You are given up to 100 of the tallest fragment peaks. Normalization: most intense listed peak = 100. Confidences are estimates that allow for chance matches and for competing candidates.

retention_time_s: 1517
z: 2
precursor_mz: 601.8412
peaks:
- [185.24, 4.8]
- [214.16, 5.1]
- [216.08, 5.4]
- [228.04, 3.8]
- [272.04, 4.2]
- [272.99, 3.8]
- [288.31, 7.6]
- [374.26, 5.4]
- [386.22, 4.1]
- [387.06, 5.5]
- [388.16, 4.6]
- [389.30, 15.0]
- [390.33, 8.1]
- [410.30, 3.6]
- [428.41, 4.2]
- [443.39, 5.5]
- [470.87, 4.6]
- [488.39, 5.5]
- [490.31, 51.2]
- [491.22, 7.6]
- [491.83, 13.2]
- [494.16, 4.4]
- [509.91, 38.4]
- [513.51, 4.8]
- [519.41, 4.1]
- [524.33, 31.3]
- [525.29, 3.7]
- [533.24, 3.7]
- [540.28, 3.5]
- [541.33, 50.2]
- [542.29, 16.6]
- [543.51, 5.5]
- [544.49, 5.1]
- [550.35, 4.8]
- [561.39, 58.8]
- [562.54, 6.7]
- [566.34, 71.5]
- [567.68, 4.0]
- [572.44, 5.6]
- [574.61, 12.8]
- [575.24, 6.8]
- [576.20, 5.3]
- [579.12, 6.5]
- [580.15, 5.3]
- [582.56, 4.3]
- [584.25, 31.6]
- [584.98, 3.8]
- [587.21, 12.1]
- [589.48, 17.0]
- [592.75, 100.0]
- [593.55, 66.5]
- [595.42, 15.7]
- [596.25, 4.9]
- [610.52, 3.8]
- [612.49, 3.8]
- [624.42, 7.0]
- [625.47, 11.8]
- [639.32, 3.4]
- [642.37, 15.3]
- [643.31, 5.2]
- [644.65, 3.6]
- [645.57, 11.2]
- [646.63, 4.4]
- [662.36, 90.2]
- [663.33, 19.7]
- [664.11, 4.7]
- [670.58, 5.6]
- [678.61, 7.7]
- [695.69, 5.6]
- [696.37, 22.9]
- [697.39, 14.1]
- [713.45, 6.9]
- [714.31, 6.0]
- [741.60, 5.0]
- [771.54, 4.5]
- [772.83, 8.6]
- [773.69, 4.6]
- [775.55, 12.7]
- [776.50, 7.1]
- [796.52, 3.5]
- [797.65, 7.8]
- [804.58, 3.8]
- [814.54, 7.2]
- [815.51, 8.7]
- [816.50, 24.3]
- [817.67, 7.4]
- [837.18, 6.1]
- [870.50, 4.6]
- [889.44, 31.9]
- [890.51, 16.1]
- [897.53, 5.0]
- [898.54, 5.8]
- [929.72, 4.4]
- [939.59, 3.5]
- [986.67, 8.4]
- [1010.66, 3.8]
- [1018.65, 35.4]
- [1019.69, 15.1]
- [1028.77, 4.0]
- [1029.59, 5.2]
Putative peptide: AIENLTATTLR [99%]
Formula: C51H91N15O18
Residues the ladder does not order: L10-R11
Explained peaks:
precursor-18^2+	592.75
y6	662.36
y10^2+	566.34
y5	561.39
y4	490.31
b5	541.33
y9^2+	509.91
y9	1018.65
y8	889.44
b5-17	524.33
b7-17	696.37
y6 isotope	663.33
b5 isotope	542.29
y8 isotope	890.51
b6	642.37
y9 isotope	1019.69
y3	389.30
y7	775.55
y4 isotope	491.22
y2	288.31
b8	814.54
y7 isotope	776.50
b6-18	624.42
b7	713.45
y5 isotope	562.54
b9-17	898.54
b6 isotope	643.31
b9-18	897.53
b2	185.24
b10-18	1010.66
b5-17 isotope	525.29
b4-18	410.30
b8-18	796.52

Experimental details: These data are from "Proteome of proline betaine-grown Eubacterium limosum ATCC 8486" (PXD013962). The sample was prepared from Eubacterium limosum. Recorded for this sample: strain: ATCC 8486; material: cells; medium: defined medium with 50 mM proline betaine; treatment: growth substrate proline betaine. The proteins underwent trypsin digestion. Measured on Orbitrap Fusion. Fragment m/z values are accurate only to about 0.5.